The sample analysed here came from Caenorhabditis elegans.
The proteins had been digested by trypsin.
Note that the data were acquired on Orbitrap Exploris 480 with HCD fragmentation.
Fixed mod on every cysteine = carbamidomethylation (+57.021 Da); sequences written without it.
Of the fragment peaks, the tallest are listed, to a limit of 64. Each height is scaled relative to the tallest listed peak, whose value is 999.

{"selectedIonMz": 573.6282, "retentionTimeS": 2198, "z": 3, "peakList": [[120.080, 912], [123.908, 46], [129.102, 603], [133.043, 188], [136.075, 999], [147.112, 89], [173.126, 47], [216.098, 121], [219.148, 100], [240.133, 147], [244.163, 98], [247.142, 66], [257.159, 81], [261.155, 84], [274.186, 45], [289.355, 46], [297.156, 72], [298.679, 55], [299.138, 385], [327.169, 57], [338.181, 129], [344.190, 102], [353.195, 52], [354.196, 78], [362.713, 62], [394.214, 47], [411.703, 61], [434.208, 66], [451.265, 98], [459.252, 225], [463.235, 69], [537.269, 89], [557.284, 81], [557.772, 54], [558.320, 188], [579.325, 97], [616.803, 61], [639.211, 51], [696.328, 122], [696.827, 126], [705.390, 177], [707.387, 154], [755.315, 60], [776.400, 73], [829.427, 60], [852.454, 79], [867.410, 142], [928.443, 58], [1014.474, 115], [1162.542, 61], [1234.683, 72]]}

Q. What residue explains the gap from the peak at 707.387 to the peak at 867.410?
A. Here the gap is 160.023, a match for cysteine (C) with carbamidomethylation with its residue mass of 160.031.

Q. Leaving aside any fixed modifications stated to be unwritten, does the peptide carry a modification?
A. None to report.

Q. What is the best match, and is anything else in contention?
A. LSHIQQCFFVSQKP, 99%

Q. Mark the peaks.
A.
* 120.080 = F immonium
* 133.043 = C(cam) immonium
* 173.126 = a(2)
* 244.163 = y(2)
* 338.181 = b(3)
* 344.190 = y(6)-H2O++
* 353.195 = y(6)++
* 354.196 = b(6)++
* 434.208 = b(7)++
* 451.265 = b(4)
* 459.252 = y(4)
* 558.320 = y(5)
* 579.325 = b(5)
* 705.390 = y(6)
* 707.387 = b(6)
* 852.454 = y(7)
* 867.410 = b(7)
* 1014.474 = b(8)